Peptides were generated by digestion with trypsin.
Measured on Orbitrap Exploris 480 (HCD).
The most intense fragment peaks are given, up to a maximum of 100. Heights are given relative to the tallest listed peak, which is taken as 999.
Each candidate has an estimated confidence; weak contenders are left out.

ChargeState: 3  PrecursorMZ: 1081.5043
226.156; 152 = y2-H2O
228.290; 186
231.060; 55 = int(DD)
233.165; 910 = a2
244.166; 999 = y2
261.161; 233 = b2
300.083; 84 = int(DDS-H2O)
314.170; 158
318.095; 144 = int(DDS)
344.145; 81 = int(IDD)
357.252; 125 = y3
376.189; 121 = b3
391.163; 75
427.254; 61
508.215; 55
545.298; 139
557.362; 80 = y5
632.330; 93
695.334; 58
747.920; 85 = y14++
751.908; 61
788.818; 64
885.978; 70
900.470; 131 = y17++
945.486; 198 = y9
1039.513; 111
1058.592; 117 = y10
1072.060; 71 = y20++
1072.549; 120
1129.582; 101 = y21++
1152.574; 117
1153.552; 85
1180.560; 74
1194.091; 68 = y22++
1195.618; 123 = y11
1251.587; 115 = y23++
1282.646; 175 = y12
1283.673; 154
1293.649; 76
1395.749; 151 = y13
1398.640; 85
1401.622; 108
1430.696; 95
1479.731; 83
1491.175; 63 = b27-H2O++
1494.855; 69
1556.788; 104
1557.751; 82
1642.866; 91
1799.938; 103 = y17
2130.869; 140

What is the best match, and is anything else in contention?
{"FIDDSYDEDN(deam)DIGTFVISHIGSEDSLLPK": "90%"}

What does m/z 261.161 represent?
At m/z 261.161 the ion is b2, which denotes the first 2 residues (FI), charge 1+.

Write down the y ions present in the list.
y2, y3, y5, y9, y10, y11, y12, y13, y14, y17, y20, y21, y22 and y23.

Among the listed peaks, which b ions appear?
b2 and b3.

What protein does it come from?
Vitellogenin (VG, Q27309), residues 782 to 810 (not unique: other genes encoding it, 1).